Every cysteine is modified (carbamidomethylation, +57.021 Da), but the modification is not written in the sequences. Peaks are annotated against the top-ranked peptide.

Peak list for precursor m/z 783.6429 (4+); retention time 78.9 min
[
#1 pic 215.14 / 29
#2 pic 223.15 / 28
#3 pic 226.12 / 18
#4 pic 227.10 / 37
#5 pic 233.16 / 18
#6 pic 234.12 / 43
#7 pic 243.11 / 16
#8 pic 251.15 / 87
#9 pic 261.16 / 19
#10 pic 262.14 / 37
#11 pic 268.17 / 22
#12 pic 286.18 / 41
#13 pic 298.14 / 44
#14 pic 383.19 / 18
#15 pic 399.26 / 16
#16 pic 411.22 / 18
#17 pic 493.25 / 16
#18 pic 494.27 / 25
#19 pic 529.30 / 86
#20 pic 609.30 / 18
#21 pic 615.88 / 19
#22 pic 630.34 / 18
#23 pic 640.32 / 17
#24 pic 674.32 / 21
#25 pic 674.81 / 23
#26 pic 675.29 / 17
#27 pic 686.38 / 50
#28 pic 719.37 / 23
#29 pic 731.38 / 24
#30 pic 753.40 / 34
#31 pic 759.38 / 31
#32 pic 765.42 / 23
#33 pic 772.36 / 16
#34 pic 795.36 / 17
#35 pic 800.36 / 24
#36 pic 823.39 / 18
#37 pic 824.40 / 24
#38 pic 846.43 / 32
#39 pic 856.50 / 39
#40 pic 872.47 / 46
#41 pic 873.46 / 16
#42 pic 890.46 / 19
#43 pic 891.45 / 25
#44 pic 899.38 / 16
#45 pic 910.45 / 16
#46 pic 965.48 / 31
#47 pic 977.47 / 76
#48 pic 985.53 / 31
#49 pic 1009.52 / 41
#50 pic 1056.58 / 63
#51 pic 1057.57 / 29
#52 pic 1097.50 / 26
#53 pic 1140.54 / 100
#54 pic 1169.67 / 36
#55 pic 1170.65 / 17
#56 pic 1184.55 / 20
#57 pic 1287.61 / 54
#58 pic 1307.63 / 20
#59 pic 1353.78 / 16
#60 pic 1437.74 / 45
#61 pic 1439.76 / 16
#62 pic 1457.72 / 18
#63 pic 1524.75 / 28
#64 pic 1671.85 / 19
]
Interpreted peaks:
223.15	a2
251.15	b2
262.14	y2
268.17	internal PGI
298.14	internal PEA
383.19	b9+++
411.22	internal PEAL
493.25	b4
529.30	y5
630.34	y6
674.32	b11++
674.81	b11++ iso1
719.37	y13++
753.40	b6
759.38	y7
872.47	y8
890.46	b7
1009.52	y9
1437.74	y13
1524.75	y14
1671.85	y15
Call: LHNQLFHCPEALFSPSLMHLETPGIDK 99%
Modifications: only the fixed ones; Formula: C141H215N37O40S2; Calculated monoisotopic mass: 3130.5368 Da; Bond coverage: 15 of 26; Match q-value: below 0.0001; Neutral mass: 3130.542 Da; Stretches of unproven order: L1-H2, N3-Q4, L5-F6, C8-P9, E10-A11, P15-M18, P23-I25, D26-K27

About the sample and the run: The specimen is from Ovis aries. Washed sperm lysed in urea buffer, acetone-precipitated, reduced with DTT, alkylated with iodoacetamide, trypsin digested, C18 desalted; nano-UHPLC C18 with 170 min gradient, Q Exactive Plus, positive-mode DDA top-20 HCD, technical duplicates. Sample details: strain: hair sheep. The sample was digested using trypsin. These spectra were measured on Q Exactive Plus.